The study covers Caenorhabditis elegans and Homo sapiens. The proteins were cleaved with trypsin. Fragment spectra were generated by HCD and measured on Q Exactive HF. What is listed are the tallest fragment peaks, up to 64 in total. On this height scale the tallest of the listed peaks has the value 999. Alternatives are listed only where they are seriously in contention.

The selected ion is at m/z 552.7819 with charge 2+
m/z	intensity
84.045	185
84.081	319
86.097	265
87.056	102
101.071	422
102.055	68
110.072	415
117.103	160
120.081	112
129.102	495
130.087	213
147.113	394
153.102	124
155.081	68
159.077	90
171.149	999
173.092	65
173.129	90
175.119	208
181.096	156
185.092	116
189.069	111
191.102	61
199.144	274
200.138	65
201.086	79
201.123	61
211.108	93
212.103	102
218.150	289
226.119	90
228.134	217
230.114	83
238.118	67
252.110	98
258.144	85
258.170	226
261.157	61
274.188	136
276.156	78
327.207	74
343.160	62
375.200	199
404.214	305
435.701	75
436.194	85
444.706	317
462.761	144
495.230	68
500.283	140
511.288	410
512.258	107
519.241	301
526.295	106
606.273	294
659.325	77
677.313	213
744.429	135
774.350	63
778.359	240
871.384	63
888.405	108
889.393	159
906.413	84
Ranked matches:
1) VVQTASN[+0.9840]GEAK: 99%
Modified residues: deamidation on N7 | Elemental formula: C45H77N13O19 | Precursor mass error: +3.1 ppm | Matched intensity: 53% | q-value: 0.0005 | Protein match: Uncharacterized protein ZK632.9 (ZK632.9, P34654) | Species: Caenorhabditis elegans | Precursor neutral mass: 1103.549 Da | Residues whose order the peaks leave open: G8-E9
Interpreted peaks: y1 +K = 147.113, y2 +A = 218.150, y4 +GE = 404.214, y5 +N[+0.9840] = 519.241, y6 +S = 606.273, y7 +A = 677.313, y8 +T = 778.359, y9 +Q = 906.413, b2 +VV = 199.144, b3 +Q = 327.207, y1-18 = 129.102, y1-17 = 130.087, y2-18 = 200.138, y2-17 = 201.123, y9-18 = 888.405, y9-17 = 889.393, y9-18(2+) = 444.706, a2 = 171.149, imm(E-18) = 84.045, imm(K-17) = 84.081, imm(Q) = 101.071, imm(E) = 102.055